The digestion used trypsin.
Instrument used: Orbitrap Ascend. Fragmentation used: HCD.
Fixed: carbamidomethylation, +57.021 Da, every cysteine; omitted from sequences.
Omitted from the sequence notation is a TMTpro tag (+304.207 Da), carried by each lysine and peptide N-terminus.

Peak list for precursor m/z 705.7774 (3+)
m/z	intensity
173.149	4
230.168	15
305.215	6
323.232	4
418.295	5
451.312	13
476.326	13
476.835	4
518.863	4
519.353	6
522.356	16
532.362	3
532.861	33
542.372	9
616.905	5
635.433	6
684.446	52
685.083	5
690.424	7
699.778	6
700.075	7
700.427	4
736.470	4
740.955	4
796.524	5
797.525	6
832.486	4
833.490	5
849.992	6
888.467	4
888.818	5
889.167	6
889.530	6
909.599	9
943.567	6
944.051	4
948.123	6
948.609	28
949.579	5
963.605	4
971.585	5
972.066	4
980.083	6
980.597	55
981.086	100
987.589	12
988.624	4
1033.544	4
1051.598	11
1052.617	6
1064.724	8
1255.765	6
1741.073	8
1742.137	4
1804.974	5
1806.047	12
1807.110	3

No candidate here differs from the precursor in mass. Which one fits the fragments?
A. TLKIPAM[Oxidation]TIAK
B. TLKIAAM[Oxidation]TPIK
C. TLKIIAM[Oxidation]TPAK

Answer: A (TLKIPAM[Oxidation]TIAK).

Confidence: 0.98
Peak labels: 451.312: y_1, 476.326: b_3^2, 519.353: b_2, 522.356: y_2, 532.861: b_4^2, 616.905: b_6^2, 635.433: y_3, 684.446: precursor-CH4SO^3, 690.424: b_7^2, 699.778: precursor-H2O^3, 736.470: y_4, 740.955: b_8^2, 1051.598: y_7, 1064.724: b_4